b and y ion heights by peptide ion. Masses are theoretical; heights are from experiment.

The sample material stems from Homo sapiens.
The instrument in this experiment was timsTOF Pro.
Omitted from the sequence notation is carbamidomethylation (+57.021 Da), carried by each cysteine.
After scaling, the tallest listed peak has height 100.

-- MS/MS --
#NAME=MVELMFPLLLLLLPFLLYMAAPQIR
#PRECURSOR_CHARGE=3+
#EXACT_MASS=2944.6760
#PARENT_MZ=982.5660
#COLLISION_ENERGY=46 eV
peak	mass	relative abundance	Annotation
1	257.161	53	y4^2
2	360.159	53	b3
3	473.243	33	b4
4	513.314	92	y4
5	584.352	30	y5
6	604.283	34	b5
7	655.389	56	y6
8	751.352	51	b6
9	786.429	35	y7
10	823.479	30	y14^2
11	949.492	30	y8
12	1074.573	46	b9
13	1171.707	37	y20^2
14	1175.661	30	y10
15	1187.657	100	b10
16	1419.782	16	y12
17	1645.950	44	y14

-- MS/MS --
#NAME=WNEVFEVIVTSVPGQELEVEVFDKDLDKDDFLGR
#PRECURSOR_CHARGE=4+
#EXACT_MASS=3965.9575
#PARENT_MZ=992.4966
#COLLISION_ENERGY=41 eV
peak	mass	relative abundance	Annotation
1	529.241	80	b4
2	661.341	97	y11^2
3	722.347	19	y6
4	805.352	100	b6
5	904.420	48	b7
6	1017.504	19	b8
7	1205.592	34	y20^2
8	1282.629	58	y22^2

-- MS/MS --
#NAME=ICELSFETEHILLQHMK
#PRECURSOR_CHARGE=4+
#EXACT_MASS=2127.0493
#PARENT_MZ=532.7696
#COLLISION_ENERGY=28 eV
peak	mass	relative abundance	Annotation
1	278.153	44	y2
2	403.165	36	b3
3	415.212	13	y3
4	510.295	30	y8^2
5	516.249	100	b4
6	543.271	77	y4
7	625.340	12	y10^2
8	656.355	13	y5
9	689.861	24	y11^2
10	763.395	57	y12^2
11	806.911	47	y13^2

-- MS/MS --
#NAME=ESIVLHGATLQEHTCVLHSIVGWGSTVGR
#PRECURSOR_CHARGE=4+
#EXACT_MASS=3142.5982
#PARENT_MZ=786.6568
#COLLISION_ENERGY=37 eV
peak	mass	relative abundance	Annotation
1	232.140	27	y2
2	330.166	52	b3
3	331.209	32	y3
4	429.234	22	b4
5	432.257	79	y4
6	519.289	51	y5
7	559.801	11	y11^2
8	576.310	53	y6
9	628.331	25	y12^2
10	679.377	33	b6
11	708.367	9	b13^2
12	734.407	9	y14^2
13	758.891	42	b14^2
14	762.389	51	y7
15	814.422	100	y15^2
16	819.411	41	y8
17	838.907	9	b15^2
18	888.441	60	b16^2
19	918.479	45	y9
20	933.476	51	y17^2
21	944.983	91	b17^2
22	1031.563	21	y10
23	1113.570	32	b20^2
24	1118.568	41	y20^2
25	1118.595	21	y11
26	1169.092	73	y21^2
27	1676.806	19	b15

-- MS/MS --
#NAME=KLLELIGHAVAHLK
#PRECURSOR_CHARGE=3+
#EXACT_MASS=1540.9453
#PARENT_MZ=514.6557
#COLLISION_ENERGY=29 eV
peak	mass	relative abundance	Annotation
1	242.186	61	b2
2	260.197	55	y2
3	355.270	22	b3
4	388.232	60	y7^2
5	397.256	29	y3
6	416.743	42	y8^2
7	452.784	86	b8^2
8	468.293	58	y4
9	473.285	61	y9^2
10	484.313	41	b4
11	488.303	23	b9^2
12	529.827	71	y10^2
13	537.837	43	b10^2
14	567.361	48	y5
15	573.356	49	b11^2
16	594.348	84	y11^2
17	597.397	77	b5
18	638.398	97	y6
19	641.885	21	b12^2
20	650.890	27	y12^2
21	698.427	65	b13^2
22	707.432	100	y13^2
23	710.481	35	b6
24	767.503	46	b7
25	775.457	66	y7
26	832.479	95	y8
27	945.563	25	y9
28	975.599	48	b9
29	1058.647	43	y10
30	1187.690	32	y11

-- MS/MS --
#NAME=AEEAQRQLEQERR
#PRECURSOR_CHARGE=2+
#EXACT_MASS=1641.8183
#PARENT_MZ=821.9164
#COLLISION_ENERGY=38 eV
peak	mass	relative abundance	Annotation
1	330.130	54	b3
2	401.167	100	b4
3	529.225	30	b5
4	685.326	42	b6
5	813.385	60	b7
6	1114.608	35	y8

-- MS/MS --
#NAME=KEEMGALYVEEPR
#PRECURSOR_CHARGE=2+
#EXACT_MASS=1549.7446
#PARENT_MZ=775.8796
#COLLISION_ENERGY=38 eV
peak	mass	relative abundance	Annotation
1	258.145	14	b2
2	387.187	16	b3
3	530.257	13	y4
4	629.325	100	y5
5	759.371	6	b7
6	922.434	21	b8
7	1164.572	7	y10
8	1293.614	11	y11
9	1376.640	6	b12

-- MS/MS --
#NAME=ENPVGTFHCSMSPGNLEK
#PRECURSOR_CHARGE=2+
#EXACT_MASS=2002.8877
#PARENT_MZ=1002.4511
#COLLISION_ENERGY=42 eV
peak	mass	relative abundance	Annotation
1	341.146	82	b3
2	440.214	59	b4
3	598.283	54	b6
4	657.357	85	y6
5	744.389	18	y7
6	745.352	66	b7
7	882.410	39	b8
8	1122.492	54	y10
9	1259.551	100	y11

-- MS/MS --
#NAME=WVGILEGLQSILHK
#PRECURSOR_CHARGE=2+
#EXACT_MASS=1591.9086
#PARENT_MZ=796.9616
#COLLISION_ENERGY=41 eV
peak	mass	relative abundance	Annotation
1	284.172	47	y2
2	286.155	59	b2
3	343.176	100	b3
4	397.256	55	y3
5	456.261	90	b4
6	510.340	50	y4
7	569.345	42	b5
8	597.372	63	y5
9	698.387	29	b6
10	725.430	46	y6
11	838.515	64	y7
12	868.493	67	b8
13	895.536	62	y8
14	996.551	13	b9
15	1024.579	81	y9
16	1137.663	62	y10
17	1196.667	13	b11
18	1250.747	62	y11
19	1307.768	35	y12
20	1309.751	51	b12

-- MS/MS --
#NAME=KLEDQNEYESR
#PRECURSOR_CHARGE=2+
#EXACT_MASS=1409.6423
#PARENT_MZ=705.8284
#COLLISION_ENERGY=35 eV
peak	mass	relative abundance	Annotation
1	242.186	38	b2
2	262.151	77	y2
3	371.229	64	b3
4	391.194	42	y3
5	486.256	84	b4
6	554.257	96	y4
7	614.314	59	b5
8	683.299	48	y5
9	797.342	70	y6
10	857.400	81	b7
11	925.401	100	y7
12	1040.428	83	y8
13	1149.506	52	b9
14	1169.471	48	y9
15	1282.555	33	y10

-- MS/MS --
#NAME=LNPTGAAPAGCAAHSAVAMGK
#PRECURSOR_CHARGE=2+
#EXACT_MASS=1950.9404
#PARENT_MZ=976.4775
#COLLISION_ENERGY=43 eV
peak	mass	relative abundance	Annotation
1	335.175	33	y3
2	406.212	23	y4
3	426.235	21	b4
4	505.280	64	y5
5	554.293	54	b6
6	625.330	100	b7
7	663.349	8	y7
8	722.383	26	b8
9	793.420	16	b9
10	800.408	33	y8
11	850.442	16	b10
12	871.445	24	y9
13	1230.572	7	y13
14	1327.625	32	y14
15	1398.662	16	y15
16	1526.720	8	y17

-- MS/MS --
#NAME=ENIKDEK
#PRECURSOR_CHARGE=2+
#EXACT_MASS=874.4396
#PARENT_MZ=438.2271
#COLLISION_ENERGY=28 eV
peak	mass	relative abundance	Annotation
1	244.093	64	b2
2	276.155	64	y2
3	391.182	58	y3
4	485.272	36	b4
5	519.277	100	y4
6	600.299	37	b5
7	632.361	34	y5
8	729.341	13	b6
9	746.404	13	y6